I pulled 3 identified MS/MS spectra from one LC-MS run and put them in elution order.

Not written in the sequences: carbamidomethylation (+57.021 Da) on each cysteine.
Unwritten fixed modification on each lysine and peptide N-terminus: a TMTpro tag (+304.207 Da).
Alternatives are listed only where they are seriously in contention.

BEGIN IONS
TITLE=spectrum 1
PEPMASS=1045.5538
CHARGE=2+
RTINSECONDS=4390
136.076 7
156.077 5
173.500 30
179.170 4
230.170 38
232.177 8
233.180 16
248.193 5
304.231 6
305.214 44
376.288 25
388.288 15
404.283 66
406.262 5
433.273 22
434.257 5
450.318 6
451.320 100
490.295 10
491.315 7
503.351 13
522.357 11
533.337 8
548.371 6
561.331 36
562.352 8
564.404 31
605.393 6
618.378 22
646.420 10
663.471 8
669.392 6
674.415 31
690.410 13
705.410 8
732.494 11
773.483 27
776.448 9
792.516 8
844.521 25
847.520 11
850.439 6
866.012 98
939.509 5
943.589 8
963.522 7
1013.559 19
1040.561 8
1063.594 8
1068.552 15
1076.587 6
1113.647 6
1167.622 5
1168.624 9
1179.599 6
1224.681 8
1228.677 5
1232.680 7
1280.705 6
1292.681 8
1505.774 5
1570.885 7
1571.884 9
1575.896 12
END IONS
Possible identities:
* VSAQCLSEIEM[Oxidation]AK, probability 99%
Modifications: oxidation on M11; Backbone bonds with an ion: 12 of 12; Measured neutral mass: 2089.093 Da
Identified fragments: y1 (451.320); y2 (522.357); y3 (669.392); y6 (1040.561); b1 (404.283); b2 (491.315); b3 (562.352); b4 (690.410); b5 (850.439); b6 (963.522); b8 (1179.599); b9 (1292.681); y3-CH4SO (605.393); y5-CH4SO (847.520); y7-CH4SO (1063.594); a1 (376.288); parent-CH4SO^2+ (1013.559); tag ion (305.214)

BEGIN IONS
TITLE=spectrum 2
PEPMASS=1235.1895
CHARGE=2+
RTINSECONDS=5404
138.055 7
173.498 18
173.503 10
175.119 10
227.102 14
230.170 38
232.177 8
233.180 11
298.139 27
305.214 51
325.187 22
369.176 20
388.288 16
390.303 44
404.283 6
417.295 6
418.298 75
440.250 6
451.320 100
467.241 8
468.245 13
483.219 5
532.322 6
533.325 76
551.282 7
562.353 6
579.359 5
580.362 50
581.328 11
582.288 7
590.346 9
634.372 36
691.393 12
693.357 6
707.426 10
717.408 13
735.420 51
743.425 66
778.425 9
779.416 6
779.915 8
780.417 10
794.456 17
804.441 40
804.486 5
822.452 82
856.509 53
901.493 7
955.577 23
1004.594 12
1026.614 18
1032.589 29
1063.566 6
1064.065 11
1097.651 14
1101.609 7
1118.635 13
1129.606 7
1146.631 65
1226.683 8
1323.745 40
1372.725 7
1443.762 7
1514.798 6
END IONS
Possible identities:
* IDTTSPLNPEAAVLYEK, probability 99%
Modifications: only the fixed ones; Backbone bonds with an ion: 15 of 16; Protein: AKT-interacting protein (Aktip, Q5FVH4); Measured neutral mass: 2468.364 Da
Identified fragments: y1 (451.320); y2 (580.362); y3 (743.425); y4 (856.509); y5 (955.577); y6 (1026.614); y7 (1097.651); y8 (1226.683); y9 (1323.745); b1 (418.298); b2 (533.325); b3 (634.372); b4 (735.420); b5 (822.452); b7 (1032.589); b8 (1146.631); b10 (1372.725); b11 (1443.762); b12 (1514.798); y2-H2O (562.353); b4-H2O (717.408); b5-H2O (804.441); b6-H2O (901.493); b8-NH3 (1129.606); a1 (390.303); a4 (707.426); a5 (794.456); a7 (1004.594); a8 (1118.635); int(PE) (227.102); int(PEA) (298.139); int(PLN) (325.187); int(PEAA) (369.176); int(PEAAV) (468.245); int(PLNPE) (551.282); int(PEAAVL) (581.328); tag ion (305.214)

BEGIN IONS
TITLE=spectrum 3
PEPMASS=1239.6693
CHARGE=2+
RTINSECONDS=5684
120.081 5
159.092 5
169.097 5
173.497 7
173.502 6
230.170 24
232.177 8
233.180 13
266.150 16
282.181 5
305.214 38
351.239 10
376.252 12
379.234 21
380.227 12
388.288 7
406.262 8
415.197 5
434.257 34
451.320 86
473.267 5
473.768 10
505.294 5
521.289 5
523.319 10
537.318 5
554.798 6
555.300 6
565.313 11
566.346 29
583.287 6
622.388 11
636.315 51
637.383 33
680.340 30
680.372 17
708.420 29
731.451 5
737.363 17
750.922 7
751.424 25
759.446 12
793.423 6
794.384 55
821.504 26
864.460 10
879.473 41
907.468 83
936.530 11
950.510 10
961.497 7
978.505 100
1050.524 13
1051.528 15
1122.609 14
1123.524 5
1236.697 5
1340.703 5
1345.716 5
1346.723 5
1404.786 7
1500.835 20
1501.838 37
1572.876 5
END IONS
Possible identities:
* ESDTGLAPPALWDLAADK, probability 99%
Modifications: only the fixed ones; Backbone bonds with an ion: 14 of 17; Protein: 26S proteasome regulatory subunit 7 (Psmc2, Q63347); Measured neutral mass: 2477.324 Da
Identified fragments: y1 (451.320); y2 (566.346); y3 (637.383); y4 (708.420); y5 (821.504); y6 (936.530); y7 (1122.609); y11 (1500.835); y11^2+ (750.922); b1 (434.257); b2 (521.289); b3 (636.315); b4 (737.363); b5 (794.384); b6 (907.468); b7 (978.505); a1 (406.262); a6 (879.473); a7 (950.510); int(AP) (169.097); int(APP) (266.150); int(LAP) (282.181); int(LAPP) (379.234); int(LWD) (415.197); int(PPALW) (565.313); int(PALWD) (583.287); int(PPALWD) (680.340); Imm-W (159.092); tag ion (305.214)

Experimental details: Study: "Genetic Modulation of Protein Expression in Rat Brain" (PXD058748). Sample origin: Rattus norvegicus. Sample conditions: material: whole brain. The protein sample was treated with trypsin for digestion. Mass spectrometer Orbitrap Fusion, fragmentation HCD.